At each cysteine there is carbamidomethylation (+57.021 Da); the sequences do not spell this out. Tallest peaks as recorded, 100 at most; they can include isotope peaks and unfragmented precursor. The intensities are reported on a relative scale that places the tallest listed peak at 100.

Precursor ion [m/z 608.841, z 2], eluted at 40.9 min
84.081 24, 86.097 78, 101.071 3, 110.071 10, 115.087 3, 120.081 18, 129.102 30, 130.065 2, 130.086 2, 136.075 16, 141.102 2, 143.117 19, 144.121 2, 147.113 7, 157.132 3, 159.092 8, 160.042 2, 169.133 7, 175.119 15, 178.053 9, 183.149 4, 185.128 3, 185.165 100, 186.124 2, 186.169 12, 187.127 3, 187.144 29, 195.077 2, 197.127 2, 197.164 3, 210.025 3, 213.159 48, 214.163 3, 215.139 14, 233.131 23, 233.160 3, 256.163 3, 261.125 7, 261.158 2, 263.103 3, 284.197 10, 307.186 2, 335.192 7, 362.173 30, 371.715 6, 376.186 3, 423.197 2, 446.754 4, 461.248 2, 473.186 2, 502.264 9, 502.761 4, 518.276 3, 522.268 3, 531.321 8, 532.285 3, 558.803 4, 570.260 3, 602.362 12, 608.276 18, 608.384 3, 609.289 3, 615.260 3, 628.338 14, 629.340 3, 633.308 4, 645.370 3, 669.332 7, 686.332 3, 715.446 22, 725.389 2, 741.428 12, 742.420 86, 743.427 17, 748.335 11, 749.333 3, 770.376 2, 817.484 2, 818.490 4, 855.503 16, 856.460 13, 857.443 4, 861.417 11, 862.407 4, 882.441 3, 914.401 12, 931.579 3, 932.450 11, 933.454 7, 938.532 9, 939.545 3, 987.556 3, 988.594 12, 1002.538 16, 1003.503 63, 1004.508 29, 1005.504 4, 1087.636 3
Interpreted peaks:
175.119	y1+ +R
461.248	y4+ +TNA
532.285	y5+ +A
645.370	y6+ +L
742.420	y7+ +P
371.715	y7++
855.503	y8+ +L
1002.538	y9+ +M(+15.99)
215.139	b2+ +TI
362.173	b3+ +M(+15.99)
628.338	y6-NH3+
725.389	y7-NH3+
197.127	b2-H2O+
187.144	a2+
86.097	immonium L/I
629.340	y6-NH3+ iso1
743.427	y7+ iso1
Sequences that fit:
#1 TIM(+15.99)LPLATNAR	very strong
Formula: C52H93N15O16S; Intensity explained: 31%; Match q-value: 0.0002; Source protein: Flavoprotein disulfide reductase (RAM_04690, A0A9R0NRT4); Order not fixed by the main ion series: T1-I2, T8-A10
Likely also present: VLAALDDELEK/2 at m/z 608.33, with y1+ 147.113, b2+ 213.159, b3+ 284.197, y5+ 633.308, y6+ 748.335, y7+ 861.417

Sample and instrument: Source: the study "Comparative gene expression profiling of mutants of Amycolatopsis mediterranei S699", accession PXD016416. Species sampled: Amycolatopsis mediterranei S699. Sample details: material: cells. The proteins were cleaved with trypsin. Source instrument: Q Exactive.